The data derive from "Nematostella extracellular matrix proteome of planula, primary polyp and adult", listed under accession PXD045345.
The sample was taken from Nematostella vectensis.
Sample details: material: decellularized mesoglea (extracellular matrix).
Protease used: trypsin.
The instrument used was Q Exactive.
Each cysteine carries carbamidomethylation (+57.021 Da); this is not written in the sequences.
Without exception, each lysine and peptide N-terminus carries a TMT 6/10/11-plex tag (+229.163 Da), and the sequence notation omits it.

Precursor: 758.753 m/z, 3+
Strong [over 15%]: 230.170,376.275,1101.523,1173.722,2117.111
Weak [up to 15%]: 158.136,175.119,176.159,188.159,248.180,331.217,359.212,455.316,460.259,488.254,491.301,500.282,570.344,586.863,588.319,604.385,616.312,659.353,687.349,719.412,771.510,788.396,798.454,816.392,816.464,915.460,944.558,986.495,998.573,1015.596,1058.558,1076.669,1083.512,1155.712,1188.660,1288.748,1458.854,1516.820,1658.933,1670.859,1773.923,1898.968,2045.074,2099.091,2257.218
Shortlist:
1. EEQAEVADPKDLDK: 99%
PTMs: only the fixed ones
Calculated mass: 2273.2359 Da
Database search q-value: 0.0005
Neutral mass: 2273.237 Da
Stretches of unproven order: none
Fragment ions: 1173.722 y6, 1101.523 b8, 230.170 whole tag, 376.275 y1, 816.392 b5, 359.212 b1, 798.454 int PKDLD, 604.385 y3, 488.254 b2, 616.312 b3, 687.349 b4, 915.460 b6, 570.344 int DPK, 986.495 b7, 1670.859 b11, 719.412 y4, 331.217 a1, 1898.968 b13, 491.301 y2, 460.259 a2, 788.396 a5, 588.319 a3, 1288.748 y7, 1155.712 y6-18, 1076.669 y5, 659.353 a4, 1083.512 b8-18, 455.316 int PK, 1458.854 y9, 1658.933 y11